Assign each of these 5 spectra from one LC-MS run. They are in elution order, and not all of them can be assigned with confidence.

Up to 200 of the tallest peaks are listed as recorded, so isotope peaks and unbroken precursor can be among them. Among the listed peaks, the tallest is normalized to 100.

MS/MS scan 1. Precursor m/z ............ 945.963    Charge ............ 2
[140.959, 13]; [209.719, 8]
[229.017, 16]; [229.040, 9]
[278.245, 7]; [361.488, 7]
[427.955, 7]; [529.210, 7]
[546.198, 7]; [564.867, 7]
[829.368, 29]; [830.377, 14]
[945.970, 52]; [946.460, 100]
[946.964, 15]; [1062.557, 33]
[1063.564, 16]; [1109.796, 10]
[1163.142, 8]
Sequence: KAVVYRETDPSPEERD
Reliability: 60%
Assigned peaks: 829.368 (y7), 830.377 (y7 M+1), 1062.557 (b9), 1063.564 (b9 M+1)

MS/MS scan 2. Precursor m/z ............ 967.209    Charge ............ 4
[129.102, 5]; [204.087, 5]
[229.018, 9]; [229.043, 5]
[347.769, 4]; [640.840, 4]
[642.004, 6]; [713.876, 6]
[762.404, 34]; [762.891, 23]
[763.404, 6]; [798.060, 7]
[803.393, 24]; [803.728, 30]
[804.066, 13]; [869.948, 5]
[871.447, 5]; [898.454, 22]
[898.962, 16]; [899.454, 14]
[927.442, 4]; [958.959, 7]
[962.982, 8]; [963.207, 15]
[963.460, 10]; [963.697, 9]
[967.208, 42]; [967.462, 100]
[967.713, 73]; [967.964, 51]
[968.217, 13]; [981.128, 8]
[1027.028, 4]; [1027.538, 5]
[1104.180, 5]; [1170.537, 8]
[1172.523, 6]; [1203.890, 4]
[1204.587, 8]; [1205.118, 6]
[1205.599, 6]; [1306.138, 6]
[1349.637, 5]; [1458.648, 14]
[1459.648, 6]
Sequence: KEVAENQQNQSSDPEEEKGSQPPPAAESQSSLRRQ
Reliability: 90%
Assigned peaks: 642.004 (y18+++), 713.876 (y13++), 762.404 (y14++), 803.393 (y22+++), 803.728 (y22+++ M+1), 804.066 (y22+++ M+2), 869.948 (y16++), 898.454 (y17++), 898.962 (y17++ M+1), 899.454 (a8), 927.442 (b8), 967.208 (precursor++++), 967.462 (precursor++++ M+1), 967.713 (precursor++++ M+2), 967.964 (precursor++++ M+3), 1027.028 (y19++), 1027.538 (y19++ M+1), 1170.537 (y32+++), 1204.587 (y22++), 1458.648 (b13), 1459.648 (b13 M+1)

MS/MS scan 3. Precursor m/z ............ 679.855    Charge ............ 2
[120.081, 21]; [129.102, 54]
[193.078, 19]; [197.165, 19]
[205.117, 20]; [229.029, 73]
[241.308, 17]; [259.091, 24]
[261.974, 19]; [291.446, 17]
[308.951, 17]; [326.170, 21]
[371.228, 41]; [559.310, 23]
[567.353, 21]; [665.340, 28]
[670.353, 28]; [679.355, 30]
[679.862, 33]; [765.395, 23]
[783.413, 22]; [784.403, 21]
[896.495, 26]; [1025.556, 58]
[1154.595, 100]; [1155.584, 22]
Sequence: KEIPVESIEEVS
Reliability: 99%
Assigned peaks: 205.117 (y2), 326.170 (internal PVE), 371.228 (b3), 567.353 (b5), 783.413 (b7), 896.495 (b8), 1025.556 (b9), 1154.595 (b10)

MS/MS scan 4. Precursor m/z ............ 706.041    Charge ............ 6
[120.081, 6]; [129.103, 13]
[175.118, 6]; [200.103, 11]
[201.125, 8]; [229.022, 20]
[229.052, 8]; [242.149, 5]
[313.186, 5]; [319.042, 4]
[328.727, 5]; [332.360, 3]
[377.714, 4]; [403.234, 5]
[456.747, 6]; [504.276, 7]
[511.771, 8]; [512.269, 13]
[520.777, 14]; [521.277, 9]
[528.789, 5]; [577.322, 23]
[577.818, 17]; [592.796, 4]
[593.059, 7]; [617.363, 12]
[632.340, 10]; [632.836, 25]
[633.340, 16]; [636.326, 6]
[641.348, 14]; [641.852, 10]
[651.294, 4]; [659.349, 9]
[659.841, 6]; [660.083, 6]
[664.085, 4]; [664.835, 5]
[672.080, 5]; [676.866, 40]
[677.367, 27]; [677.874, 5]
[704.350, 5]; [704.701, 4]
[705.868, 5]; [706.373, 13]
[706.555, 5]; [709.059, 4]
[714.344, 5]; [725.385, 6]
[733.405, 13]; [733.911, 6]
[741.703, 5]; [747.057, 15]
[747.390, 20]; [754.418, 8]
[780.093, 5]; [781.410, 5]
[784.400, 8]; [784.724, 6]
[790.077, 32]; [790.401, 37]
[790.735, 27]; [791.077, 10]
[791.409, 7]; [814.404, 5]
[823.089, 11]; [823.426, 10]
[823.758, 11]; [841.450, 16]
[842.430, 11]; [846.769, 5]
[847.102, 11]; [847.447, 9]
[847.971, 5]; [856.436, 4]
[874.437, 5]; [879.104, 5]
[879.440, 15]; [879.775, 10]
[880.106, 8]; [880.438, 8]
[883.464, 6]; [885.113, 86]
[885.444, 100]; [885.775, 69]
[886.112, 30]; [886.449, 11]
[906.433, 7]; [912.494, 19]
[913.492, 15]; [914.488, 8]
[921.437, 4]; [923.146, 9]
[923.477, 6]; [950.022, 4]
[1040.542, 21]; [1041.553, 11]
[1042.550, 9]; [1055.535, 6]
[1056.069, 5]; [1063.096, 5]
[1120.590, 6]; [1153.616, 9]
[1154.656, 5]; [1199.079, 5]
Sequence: KKVQSLQDEVAFLRSNHEEEVADLLAQIQASHITVER
Reliability: 99%
Assigned peaks: 120.081 (immonium F), 129.103 (b2++), 175.118 (y1), 200.103 (internal AQ), 201.125 (internal SL), 242.149 (internal LQ), 313.186 (internal LAQ), 377.714 (y6++), 403.234 (y3), 456.747 (y8++), 504.276 (y4), 511.771 (y9-H2O++), 512.269 (y9-NH3++), 520.777 (y9++), 521.277 (y9++ M+1), 528.789 (b9++), 577.322 (y10++), 577.818 (y10++ M+1), 617.363 (y5), 632.340 (y11-H2O++), 632.836 (y11-NH3++), 633.340 (y11-NH3++ M+1), 641.348 (y11++), 641.852 (y11++ M+1), 676.866 (y12++), 677.367 (y12++ M+1), 677.874 (y12++ M+2), 733.405 (y13++), 733.911 (y13++ M+1), 747.057 (b19+++), 747.390 (b19+++ M+1), 754.418 (y6), 790.077 (b20+++), 823.089 (b21+++), 823.426 (b21+++ M+1), 823.758 (b21+++ M+2), 841.450 (y7), 846.769 (b22+++), 847.102 (b22+++ M+1), 885.113 (b23+++), 885.444 (b23+++ M+1), 885.775 (b23+++ M+2), 886.112 (b23+++ M+3), 912.494 (y8), 913.492 (y8 M+1), 914.488 (y8 M+2), 1040.542 (y9), 1041.553 (y9 M+1), 1042.550 (y9 M+2), 1055.535 (b18++), 1153.616 (y10)

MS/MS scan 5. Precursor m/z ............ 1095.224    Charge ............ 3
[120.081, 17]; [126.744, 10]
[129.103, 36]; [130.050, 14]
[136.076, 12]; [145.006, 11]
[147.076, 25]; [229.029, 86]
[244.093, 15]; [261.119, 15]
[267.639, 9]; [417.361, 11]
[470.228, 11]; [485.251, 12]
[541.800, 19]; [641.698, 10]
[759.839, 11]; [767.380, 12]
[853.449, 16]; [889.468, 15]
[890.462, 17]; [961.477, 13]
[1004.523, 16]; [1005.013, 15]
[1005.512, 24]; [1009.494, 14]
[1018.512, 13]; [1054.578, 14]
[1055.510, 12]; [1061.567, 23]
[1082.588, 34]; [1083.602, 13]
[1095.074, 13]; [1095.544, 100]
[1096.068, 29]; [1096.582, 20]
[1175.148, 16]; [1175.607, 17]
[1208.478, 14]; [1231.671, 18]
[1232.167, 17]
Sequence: KTPGRAGTEALPDGLSVEDILNLLGM[+15.9949]ESAANQ
Reliability: 60%
Assigned peaks: 130.050 (y1-NH3), 147.076 (y1), 244.093 (y2-NH3), 261.119 (y2), 541.800 (b11++), 890.462 (b18++), 1004.523 (b20++), 1082.588 (b11)

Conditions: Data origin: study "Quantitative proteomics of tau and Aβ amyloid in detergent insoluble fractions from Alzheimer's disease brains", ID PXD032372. Organism(s): Homo sapiens. Sample conditions: material: frontal cortex; clinical group: Alzheimer's disease. The proteins underwent Lys-N digestion. Acquisition: HCD on Orbitrap Eclipse.